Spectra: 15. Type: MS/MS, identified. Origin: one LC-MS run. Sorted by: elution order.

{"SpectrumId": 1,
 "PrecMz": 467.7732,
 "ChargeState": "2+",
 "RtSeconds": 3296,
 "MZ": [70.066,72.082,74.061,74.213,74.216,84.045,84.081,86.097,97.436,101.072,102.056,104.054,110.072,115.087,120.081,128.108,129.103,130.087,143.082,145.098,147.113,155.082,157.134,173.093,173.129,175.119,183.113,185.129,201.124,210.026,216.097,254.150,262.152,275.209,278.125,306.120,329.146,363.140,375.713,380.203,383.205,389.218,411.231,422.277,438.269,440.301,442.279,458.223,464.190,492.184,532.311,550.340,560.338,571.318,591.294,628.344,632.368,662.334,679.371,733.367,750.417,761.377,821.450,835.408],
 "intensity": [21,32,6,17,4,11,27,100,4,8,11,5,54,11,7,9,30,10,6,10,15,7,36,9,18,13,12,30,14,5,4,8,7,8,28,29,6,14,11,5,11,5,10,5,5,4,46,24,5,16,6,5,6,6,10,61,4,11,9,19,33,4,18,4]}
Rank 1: LAAEQFKK, probability 98%
Ions assigned:
86.097,immonium L/I
157.134,a2
750.417,y6
129.103,y1-H2O
185.129,b2
84.081,immonium K-NH3
821.450,y7
147.113,y1
102.056,immonium E
84.045,immonium E-H2O
375.713,y6²⁺
130.087,y1-NH3
411.231,y7²⁺
275.209,y2
101.072,immonium Q
120.081,immonium F
329.146,internal AEQ
422.277,y3
550.340,y4
Likely co-fragmented peptide: VTAAAMAGNK (2+), giving b2 201.124, y4 389.218, y6 591.294, y7 662.334, y8 733.367

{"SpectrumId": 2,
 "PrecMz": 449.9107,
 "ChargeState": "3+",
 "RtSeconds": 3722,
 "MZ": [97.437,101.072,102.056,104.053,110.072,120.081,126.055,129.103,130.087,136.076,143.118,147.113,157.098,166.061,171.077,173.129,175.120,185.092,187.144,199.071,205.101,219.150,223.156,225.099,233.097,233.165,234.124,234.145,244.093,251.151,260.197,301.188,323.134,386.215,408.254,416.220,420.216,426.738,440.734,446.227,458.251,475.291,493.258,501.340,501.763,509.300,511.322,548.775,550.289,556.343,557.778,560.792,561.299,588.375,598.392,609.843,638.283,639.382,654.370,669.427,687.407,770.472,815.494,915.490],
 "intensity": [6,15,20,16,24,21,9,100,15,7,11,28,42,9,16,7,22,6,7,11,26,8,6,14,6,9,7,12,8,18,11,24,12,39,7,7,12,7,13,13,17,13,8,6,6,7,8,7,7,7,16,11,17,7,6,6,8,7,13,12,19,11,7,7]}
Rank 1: ESNTTKGELQLK, probability 99%
Ions assigned:
129.103,y1-H2O
147.113,y1
102.056,a1
687.407,y6
101.072,immonium Q
130.087,y1-NH3
199.071,b2-H2O
260.197,y2
408.254,y7²⁺
509.300,y9²⁺
815.494,y7
609.843,y11²⁺
501.340,y4

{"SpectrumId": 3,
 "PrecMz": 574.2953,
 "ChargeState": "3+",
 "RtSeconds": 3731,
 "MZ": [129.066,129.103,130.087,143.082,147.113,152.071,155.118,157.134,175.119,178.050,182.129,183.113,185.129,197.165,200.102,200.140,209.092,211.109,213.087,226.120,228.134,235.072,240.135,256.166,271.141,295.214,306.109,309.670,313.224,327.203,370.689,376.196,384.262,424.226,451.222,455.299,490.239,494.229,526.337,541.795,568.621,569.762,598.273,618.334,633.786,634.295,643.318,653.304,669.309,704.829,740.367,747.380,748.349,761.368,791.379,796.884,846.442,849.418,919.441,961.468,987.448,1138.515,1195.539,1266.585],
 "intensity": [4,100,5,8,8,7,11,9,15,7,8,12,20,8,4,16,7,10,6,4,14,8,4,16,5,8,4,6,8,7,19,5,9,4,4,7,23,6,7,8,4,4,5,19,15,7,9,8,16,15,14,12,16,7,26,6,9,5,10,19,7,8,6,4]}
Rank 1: KAVESLM(ox)AANEEKER, probability 90%
Ions assigned:
200.140,b2
175.119,y1
183.113,b2-NH3
846.442,b8
182.129,b2-H2O
761.368,y13²⁺
796.884,y14²⁺
568.621,prec-NH3³⁺

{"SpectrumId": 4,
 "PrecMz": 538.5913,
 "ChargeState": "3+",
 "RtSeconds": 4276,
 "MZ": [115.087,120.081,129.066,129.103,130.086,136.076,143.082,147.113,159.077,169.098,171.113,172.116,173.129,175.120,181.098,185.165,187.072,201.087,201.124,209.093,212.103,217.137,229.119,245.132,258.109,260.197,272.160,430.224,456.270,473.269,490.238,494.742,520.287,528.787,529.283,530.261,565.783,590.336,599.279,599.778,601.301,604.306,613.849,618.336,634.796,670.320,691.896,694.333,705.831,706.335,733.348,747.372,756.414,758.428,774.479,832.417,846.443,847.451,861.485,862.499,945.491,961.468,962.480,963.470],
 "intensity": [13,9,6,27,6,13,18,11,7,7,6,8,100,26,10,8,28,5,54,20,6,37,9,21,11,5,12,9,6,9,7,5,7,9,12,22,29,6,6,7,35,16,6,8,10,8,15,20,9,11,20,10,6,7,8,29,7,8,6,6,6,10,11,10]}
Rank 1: EPGEAAAEGAAEEARR, probability 90%
Ions assigned:
601.301,y12²⁺
565.783,y11²⁺
175.120,y1
530.261,y10²⁺
694.333,y14²⁺
209.093,b2-H2O
430.224,y8²⁺
494.742,y9²⁺

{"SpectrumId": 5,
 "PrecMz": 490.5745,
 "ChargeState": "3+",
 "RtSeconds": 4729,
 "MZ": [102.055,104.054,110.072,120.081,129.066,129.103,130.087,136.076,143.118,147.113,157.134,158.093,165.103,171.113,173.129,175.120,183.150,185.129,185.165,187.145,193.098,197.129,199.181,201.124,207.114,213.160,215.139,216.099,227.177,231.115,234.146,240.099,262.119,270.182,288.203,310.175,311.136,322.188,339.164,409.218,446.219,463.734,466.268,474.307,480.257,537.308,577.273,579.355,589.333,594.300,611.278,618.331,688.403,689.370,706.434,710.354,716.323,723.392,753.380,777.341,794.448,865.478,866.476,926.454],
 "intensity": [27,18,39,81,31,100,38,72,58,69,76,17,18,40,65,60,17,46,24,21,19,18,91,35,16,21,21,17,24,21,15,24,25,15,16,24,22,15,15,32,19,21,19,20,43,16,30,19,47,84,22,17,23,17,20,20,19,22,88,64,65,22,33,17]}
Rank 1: KQFEEDVNASFR, probability 99%
Ions assigned:
594.300,y5
120.081,immonium F
777.341,b6
175.120,y1
480.257,y4
409.218,y3
577.273,y5-NH3
102.055,immonium E
158.093,y1-NH3
322.188,y2

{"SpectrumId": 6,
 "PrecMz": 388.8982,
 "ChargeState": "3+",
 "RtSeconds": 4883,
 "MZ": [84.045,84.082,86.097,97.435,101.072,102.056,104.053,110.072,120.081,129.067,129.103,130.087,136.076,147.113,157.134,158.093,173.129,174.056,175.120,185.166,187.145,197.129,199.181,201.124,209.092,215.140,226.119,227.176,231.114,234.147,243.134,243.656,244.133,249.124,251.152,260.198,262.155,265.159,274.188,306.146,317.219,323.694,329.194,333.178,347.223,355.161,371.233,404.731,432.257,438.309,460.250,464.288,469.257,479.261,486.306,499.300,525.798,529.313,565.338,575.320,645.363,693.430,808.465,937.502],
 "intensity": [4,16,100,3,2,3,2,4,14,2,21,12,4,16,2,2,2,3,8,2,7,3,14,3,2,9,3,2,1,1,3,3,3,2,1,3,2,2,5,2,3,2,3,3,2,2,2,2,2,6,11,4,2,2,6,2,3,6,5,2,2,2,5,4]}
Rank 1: IIEDKTFGLK via the M+1 peak, probability 90%
Ions assigned:
86.097,immonium L/I
129.103,y1-H2O
84.082,immonium K-NH3
147.113,y1
120.081,immonium F
199.181,a2
130.087,y1-NH3
460.250,y8-H2O²⁺
215.140,internal IE-CO
565.338,y5
808.465,y7
937.502,y8
84.045,immonium E-H2O
464.288,y4
243.134,internal IE
102.056,immonium E
525.798,y9²⁺
260.198,y2
317.219,y3
404.731,y7²⁺
693.430,y6
469.257,y8²⁺
249.124,internal TF
227.176,b2
347.223,y6²⁺
306.146,internal TFG
231.114,internal TF-H2O

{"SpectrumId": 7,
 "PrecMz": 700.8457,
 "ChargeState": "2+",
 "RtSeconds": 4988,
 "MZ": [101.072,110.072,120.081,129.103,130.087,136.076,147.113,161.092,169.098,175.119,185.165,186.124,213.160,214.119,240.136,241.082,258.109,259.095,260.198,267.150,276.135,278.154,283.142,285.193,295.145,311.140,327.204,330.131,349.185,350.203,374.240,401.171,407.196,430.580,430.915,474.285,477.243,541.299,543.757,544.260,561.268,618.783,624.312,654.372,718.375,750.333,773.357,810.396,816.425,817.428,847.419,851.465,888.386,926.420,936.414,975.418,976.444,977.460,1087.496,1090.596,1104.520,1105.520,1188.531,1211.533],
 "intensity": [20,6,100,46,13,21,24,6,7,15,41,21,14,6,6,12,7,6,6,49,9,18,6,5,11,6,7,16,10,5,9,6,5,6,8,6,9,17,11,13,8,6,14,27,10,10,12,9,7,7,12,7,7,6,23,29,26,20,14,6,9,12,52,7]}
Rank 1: IVGGVSDANSYYR, probability 99%
Ions assigned:
1188.531,y11
185.165,a2
975.418,y8
136.076,immonium Y
175.119,y1
213.160,b2
773.357,y6
888.386,y7
327.204,b4
214.119,internal VGG

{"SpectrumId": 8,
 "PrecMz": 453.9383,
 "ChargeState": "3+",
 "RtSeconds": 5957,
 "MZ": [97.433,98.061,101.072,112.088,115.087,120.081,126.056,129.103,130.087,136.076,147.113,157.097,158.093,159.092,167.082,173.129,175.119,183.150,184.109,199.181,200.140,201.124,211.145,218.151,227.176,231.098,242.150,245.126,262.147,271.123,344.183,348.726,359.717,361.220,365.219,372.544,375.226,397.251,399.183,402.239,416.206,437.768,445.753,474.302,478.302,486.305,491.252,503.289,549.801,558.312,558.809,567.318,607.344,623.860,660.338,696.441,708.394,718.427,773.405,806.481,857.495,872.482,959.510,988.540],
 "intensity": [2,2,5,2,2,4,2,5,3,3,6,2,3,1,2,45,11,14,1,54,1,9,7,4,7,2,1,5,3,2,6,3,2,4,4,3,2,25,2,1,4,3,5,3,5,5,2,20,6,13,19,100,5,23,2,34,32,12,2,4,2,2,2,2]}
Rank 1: LIQMRPFLVSR, probability 99%
Ions assigned:
567.318,y9²⁺
199.181,a2
623.860,y10²⁺
503.289,y8²⁺
558.809,y9-NH3²⁺
558.312,y9-H2O²⁺
718.427,y6
175.119,y1
227.176,b2
101.072,immonium Q
245.126,y2-NH3
416.206,internal QMR
120.081,immonium F
361.220,y3
474.302,y4
158.093,y1-NH3
437.768,y7²⁺
359.717,y6²⁺
112.088,immonium R-NH3
988.540,y8-NH3
857.495,y7-NH3
242.150,internal IQ
Likely co-fragmented peptide: SLTELFAK (2+), giving y1 147.113, b2 201.124, y2 218.151, y3 365.219, y4 478.302, y5 607.344, y6 708.394

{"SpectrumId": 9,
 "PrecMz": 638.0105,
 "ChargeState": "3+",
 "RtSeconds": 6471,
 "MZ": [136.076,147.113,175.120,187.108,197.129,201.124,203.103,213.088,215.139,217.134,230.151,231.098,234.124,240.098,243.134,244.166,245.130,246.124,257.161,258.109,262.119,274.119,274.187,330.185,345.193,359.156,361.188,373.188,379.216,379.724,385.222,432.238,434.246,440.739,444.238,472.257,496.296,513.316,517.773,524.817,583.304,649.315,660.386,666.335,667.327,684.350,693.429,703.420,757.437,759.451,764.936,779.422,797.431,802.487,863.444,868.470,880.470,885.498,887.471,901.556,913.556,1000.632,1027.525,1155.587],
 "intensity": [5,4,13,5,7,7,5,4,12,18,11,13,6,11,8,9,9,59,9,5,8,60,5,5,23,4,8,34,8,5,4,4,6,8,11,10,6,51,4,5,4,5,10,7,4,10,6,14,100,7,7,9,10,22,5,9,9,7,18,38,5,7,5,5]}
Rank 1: QLHGFTITEQPFPLQR, probability 99%
Ions assigned:
757.437,y6
513.316,y4
373.188,internal QPF
175.120,y1
797.431,b7
684.350,b6
660.386,y5
779.422,b7-H2O
257.161,y4²⁺
880.470,b8-H2O
868.470,y7-NH3
440.739,b8-H2O²⁺
885.498,y7
666.335,b6-H2O
1027.525,b9
1155.587,b10
583.304,b5
667.327,b6-NH3
359.156,internal TEQ

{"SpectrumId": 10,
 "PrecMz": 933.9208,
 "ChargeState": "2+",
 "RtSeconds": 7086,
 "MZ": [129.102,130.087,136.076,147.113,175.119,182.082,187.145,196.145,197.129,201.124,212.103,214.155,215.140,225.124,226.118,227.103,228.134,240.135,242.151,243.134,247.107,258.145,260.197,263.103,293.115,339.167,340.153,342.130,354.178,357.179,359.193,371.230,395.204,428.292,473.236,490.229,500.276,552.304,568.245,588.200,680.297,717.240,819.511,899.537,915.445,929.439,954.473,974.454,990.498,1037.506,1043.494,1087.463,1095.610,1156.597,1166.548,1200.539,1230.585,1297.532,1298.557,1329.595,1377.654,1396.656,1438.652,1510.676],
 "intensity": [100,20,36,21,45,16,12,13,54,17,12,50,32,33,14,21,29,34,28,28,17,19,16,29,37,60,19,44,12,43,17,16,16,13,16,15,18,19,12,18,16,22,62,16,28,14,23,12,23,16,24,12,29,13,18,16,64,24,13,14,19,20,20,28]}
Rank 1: QLDPEDMDEIEKIEY, probability 90%
Ions assigned:
339.167,b3-H2O
214.155,a2
342.130,internal DPE
357.179,b3
293.115,y2-H2O
136.076,immonium Y
225.124,b2-NH3
242.151,b2
1510.676,y12
1297.532,b11-H2O
717.240,internal PEDMDE
340.153,b3-NH3
552.304,y4
500.276,internal EIEK
588.200,internal PEDMD
680.297,b6-H2O
371.230,internal IEK
182.082,y1

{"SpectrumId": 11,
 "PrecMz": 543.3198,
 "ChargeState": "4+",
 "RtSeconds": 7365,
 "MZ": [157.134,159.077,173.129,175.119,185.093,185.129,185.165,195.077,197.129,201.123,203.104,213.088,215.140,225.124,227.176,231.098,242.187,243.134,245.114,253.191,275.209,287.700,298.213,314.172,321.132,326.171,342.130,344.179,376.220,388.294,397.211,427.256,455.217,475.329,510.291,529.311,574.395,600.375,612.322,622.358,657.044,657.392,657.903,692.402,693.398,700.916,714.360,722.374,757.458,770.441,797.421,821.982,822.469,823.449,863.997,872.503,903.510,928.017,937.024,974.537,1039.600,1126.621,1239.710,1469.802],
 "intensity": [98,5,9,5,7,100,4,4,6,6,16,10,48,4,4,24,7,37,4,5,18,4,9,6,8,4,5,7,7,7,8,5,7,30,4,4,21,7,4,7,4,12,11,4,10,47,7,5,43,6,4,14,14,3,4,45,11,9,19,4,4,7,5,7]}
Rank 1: IALETELSNIRNELVSLKK, probability 99%
Ions assigned:
185.129,b2
157.134,a2
215.140,internal LE-CO
700.916,y12²⁺
872.503,y15²⁺
757.458,y13²⁺
243.134,internal LE
475.329,y4
231.098,internal ET
574.395,y5
937.024,y16²⁺
275.209,y2
203.104,internal ET-CO
821.982,y14²⁺
213.088,internal ET-H2O
173.129,internal LS-CO
928.017,y16-H2O²⁺
298.213,b3
388.294,y3
600.375,y10²⁺
242.187,internal LK
201.123,internal LS
314.172,internal ALE
427.256,b4
863.997,y15-NH3²⁺
287.700,y5²⁺
225.124,internal LE-H2O
510.291,b5-H2O
692.402,y12-NH3²⁺

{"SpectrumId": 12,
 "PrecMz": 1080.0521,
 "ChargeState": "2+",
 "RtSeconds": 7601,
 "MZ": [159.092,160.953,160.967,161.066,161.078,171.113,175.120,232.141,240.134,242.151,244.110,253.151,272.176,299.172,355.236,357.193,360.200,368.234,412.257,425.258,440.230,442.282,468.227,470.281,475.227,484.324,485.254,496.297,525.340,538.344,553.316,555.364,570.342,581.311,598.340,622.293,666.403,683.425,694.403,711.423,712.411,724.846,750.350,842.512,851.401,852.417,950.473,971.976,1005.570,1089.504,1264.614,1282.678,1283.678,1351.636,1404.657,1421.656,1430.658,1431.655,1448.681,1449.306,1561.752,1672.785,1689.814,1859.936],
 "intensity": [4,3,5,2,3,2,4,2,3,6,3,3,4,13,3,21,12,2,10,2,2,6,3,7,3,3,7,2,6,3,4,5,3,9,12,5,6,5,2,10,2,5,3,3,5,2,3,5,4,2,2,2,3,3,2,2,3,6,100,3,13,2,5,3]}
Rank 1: LWGLQIPSGQEVTQFDQGR, probability 99%
Ions assigned:
1448.681,y13
357.193,b3
1561.752,y14
299.172,internal GLQ
360.200,y3
598.340,b5
711.423,b6
412.257,internal GLQI
581.311,b5-NH3
470.281,b4
485.254,internal WGLQ
242.151,internal LQ
442.282,a4
1431.655,y13-NH3
1689.814,y15
622.293,y5
724.846,y13²⁺
683.425,a6
851.401,y7
175.120,y1
159.092,immonium W
272.176,a2
1351.636,y12
355.236,internal LQI
475.227,y4
750.350,y6
950.473,y8
1430.658,y13-H2O
244.110,internal WG
570.342,a5
1859.936,y17
1264.614,y11
694.403,b6-NH3
171.113,internal GL
1672.785,y15-NH3
232.141,y2

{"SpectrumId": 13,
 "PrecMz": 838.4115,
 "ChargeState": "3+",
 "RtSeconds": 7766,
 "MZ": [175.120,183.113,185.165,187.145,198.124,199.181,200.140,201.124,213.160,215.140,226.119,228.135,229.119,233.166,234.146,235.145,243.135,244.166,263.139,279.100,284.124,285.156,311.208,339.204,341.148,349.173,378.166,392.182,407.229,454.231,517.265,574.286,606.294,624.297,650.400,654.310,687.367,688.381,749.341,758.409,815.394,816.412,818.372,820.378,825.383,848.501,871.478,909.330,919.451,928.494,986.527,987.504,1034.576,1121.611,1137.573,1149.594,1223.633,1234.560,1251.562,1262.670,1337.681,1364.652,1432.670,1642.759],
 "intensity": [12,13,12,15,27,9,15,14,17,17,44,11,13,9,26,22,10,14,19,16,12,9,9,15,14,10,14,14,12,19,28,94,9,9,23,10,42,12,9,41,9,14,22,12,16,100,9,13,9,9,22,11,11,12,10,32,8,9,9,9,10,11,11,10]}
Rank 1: YVDYLGNPSANGLYDLALGPADSK, probability 99%
Ions assigned:
574.286,y6
226.119,internal GPA
687.367,y7
758.409,y8
1149.594,y11
517.265,y5
234.146,y2
235.145,a2
986.527,y10
263.139,b2
825.383,b7
339.204,internal ALGP
392.182,internal DYL
378.166,b3
341.148,internal GPAD
284.124,internal PAD
1364.652,b13
349.173,y3
1642.759,b15
654.310,b5
1251.562,b12
285.156,internal LGN
1234.560,b12-NH3
871.478,y9
1262.670,y12

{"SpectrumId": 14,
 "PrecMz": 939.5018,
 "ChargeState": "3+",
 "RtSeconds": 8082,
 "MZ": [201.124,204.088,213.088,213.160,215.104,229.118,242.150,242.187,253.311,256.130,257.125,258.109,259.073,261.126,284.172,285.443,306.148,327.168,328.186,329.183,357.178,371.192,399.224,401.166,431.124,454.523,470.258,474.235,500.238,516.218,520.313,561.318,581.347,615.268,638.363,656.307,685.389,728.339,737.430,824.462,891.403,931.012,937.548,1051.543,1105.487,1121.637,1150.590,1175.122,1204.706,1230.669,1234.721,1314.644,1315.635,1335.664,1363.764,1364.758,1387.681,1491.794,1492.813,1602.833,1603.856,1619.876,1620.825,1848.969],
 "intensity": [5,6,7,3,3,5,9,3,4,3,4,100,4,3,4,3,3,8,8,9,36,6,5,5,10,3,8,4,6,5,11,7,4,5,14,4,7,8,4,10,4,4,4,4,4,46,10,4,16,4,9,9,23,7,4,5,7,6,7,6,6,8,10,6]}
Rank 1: DAAVLDVDGLDIQQELPSLSVGPSLHK, probability 99%
Ions assigned:
258.109,b3
1121.637,y11
357.178,b4
638.363,y6
824.462,y8
329.183,a4
1234.721,y12
242.150,internal IQ
1619.876,y15
328.186,internal VLD
470.258,b5
561.318,y11²⁺
1335.664,b26²⁺
371.192,internal QEL
1491.794,y14
1602.833,y15-NH3
399.224,internal AVLD
1364.758,y13+i
229.118,internal LD
201.124,internal SL
401.166,internal DGLD
1363.764,y13
581.347,y5
737.430,y7
284.172,y2
1230.669,y23²⁺
257.125,internal QQ
937.548,y9
215.104,internal DV
213.160,internal VL

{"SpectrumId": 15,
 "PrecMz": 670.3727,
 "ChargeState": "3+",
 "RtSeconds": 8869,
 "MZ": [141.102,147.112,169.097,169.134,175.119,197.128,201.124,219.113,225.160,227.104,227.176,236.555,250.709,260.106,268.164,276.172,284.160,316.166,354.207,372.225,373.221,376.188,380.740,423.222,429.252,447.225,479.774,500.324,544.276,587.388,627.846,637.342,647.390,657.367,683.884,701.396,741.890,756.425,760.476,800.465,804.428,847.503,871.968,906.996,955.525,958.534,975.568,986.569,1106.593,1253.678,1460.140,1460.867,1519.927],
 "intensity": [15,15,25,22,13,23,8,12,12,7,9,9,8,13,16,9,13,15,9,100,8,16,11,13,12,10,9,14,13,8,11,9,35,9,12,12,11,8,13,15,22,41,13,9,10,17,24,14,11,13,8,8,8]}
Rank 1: VPAFLDLFMQSLFKPGAK, probability 99%
Ions assigned:
372.225,y4
847.503,y8
647.390,y6
169.097,internal PA
975.568,y9
197.128,b2
169.134,a2
958.534,y9-NH3
268.164,b3
376.188,internal FLD
147.112,y1
141.102,internal PA-CO
316.166,internal PAF
500.324,y5
1253.678,y11
260.106,internal MQ
544.276,internal PAFLD
760.476,y7
683.884,y12²⁺
219.113,internal AF
429.252,internal PAFL
380.740,y7²⁺
1106.593,y10
955.525,y17²⁺
447.225,internal AFLD
657.367,internal PAFLDL
906.996,y16²⁺
276.172,internal FK
479.774,y9-NH3²⁺
756.425,b7
201.124,y2-NH3

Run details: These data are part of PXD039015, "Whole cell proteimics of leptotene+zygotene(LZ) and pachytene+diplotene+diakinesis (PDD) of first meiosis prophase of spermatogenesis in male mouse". Sampled organism(s): Mus musculus. FACS-sorted germ cells lysed in 5% SDS, reduced, alkylated, trypsin digested on S-Trap, StageTip desalted; nanoLC C18 120-min gradient, Q Exactive Plus data-dependent HCD top15, label-free quantification. Digestion: trypsin. For these measurements the instrument was Q Exactive Plus and fragmentation was done by HCD.